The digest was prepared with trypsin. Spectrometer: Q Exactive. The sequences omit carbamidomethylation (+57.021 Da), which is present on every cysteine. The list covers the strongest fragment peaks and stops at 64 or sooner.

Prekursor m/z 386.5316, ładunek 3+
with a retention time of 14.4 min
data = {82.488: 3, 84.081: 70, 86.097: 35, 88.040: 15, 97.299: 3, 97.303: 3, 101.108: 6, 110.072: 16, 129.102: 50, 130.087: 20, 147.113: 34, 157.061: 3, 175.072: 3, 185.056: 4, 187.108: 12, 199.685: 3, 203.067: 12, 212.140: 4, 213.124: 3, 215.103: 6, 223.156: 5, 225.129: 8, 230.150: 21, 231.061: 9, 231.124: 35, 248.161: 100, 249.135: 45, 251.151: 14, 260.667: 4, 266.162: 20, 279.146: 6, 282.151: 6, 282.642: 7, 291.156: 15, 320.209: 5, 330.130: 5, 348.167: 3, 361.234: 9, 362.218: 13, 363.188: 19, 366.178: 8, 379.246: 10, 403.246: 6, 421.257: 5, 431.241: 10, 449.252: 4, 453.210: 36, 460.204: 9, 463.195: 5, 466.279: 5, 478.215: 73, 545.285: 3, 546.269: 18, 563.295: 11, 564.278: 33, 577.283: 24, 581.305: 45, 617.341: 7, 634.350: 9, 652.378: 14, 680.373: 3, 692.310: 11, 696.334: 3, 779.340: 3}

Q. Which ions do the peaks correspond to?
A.
147.113  y1 +K
248.161  y2 +T
363.188  y3 +D
478.215  y4 +D
577.283  y5 +V
692.310  y6 +D
779.340  y7 +S
266.162  b2 +KH
379.246  b3 +L
466.279  b4 +S
581.305  b5 +D
291.156  b5^2+
680.373  b6 +V
129.102  y1-H2O
130.087  y1-NH3
230.150  y2-H2O
460.204  y4-H2O
249.135  b2-NH3
361.234  b3-H2O
362.218  b3-NH3
449.252  b4-NH3
225.129  b4-NH3^2+
563.295  b5-H2O
564.278  b5-NH3
282.151  b5-H2O^2+
282.642  b5-NH3^2+
101.108  a1
652.378  a6
175.072  SD-CO internal
185.056  SD-H2O internal
187.108  DV-CO internal
203.067  SD internal
215.103  DV internal
223.156  HL-CO internal
231.061  DD internal
251.151  HL internal
330.130  DVD internal
453.210  HLSD internal
84.081  immonium K-NH3
86.097  immonium L/I
88.040  immonium D
110.072  immonium H

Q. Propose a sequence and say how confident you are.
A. KHLSDVDDTK (99%)